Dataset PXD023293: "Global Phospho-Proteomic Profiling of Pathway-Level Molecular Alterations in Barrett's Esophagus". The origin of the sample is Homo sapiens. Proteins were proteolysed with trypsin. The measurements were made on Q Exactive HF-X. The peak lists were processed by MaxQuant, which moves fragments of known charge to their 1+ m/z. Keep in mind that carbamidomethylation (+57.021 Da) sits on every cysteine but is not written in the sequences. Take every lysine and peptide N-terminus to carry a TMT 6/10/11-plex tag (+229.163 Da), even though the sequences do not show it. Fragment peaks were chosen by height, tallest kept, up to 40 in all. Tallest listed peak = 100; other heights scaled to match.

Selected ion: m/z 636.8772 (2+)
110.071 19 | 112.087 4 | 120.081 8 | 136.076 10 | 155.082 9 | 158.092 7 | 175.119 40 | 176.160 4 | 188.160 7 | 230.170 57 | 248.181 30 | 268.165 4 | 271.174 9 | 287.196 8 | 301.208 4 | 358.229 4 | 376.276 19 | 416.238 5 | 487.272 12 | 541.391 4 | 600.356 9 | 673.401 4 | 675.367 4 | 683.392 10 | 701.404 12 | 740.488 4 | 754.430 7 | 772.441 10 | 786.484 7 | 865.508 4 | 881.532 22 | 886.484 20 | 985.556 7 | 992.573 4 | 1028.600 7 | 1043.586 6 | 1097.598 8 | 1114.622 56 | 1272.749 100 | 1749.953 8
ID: GAELTANVLR
Estimated confidence: 0.99
PTMs: only the fixed ones | Elemental formula: C52[13C]4H98N15[15N]O17 | Intensity explained: 56% | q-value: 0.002 | Neutral mass: 1271.740 Da | Order taken from the database: G1-A2
What each peak is:
1272.749: p
230.170: cleaved tag
175.119: y1
886.484: b7
487.272: b3
701.404: b5
772.441: b6
683.392: b5-H2O
600.356: b4
271.174: y2-NH3
754.430: b6-H2O
985.556: b8
158.092: y1-NH3
786.484: y7
112.087: imm. R-NH3
358.229: b2
673.401: y6